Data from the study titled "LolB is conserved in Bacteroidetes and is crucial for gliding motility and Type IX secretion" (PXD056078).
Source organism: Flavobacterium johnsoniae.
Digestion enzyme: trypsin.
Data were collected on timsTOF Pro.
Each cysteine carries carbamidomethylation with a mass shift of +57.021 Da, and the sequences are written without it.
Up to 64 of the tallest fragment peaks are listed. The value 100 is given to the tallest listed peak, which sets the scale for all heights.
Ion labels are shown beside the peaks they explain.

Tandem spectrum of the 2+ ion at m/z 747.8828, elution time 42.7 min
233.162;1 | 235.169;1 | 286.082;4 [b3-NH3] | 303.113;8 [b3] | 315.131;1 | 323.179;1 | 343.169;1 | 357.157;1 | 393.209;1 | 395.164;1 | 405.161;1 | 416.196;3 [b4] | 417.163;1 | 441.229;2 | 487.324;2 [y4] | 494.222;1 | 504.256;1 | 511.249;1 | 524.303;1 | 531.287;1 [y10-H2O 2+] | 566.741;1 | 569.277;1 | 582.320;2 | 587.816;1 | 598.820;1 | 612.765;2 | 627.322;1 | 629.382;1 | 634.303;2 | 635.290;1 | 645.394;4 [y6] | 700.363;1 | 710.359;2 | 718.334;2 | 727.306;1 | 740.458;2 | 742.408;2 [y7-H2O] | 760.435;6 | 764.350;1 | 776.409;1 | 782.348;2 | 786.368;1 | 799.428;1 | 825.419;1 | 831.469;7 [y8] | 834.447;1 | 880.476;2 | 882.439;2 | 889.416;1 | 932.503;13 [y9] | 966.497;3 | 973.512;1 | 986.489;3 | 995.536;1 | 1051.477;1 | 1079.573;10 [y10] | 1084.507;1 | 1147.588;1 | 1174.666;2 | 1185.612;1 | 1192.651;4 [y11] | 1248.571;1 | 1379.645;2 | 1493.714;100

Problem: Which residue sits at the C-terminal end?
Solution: K, lysine.

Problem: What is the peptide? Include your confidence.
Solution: NGMLFTAN(deam)GTINIK
Reliability: 0.95